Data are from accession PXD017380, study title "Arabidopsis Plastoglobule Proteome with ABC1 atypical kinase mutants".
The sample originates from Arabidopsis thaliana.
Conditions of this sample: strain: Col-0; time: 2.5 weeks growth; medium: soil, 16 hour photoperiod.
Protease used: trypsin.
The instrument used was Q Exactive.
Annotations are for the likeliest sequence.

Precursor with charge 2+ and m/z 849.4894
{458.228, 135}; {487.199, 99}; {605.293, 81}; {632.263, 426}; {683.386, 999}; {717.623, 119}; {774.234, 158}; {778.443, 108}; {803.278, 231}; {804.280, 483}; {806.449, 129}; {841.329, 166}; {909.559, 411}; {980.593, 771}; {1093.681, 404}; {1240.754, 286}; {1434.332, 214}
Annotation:
- b4, 458.228
- b5, 605.293
- y6, 683.386
- y8, 909.559
- y9, 980.593
- y10, 1093.681
- y11, 1240.754
Hits:
#1 SELQFLALLPSLRPN	highly likely, 90%
Calculated mass: 1696.9512 Da | Precursor mass error: +7.7 ppm | Matched intensity: 59% | Backbone bonds with an ion: 5 of 14 | Taxon: Arabidopsis thaliana | Measured neutral mass: 1696.964 Da | Cleavage: one end was not made by the enzyme | Residues the ladder does not order: S1-Q4, P10-N15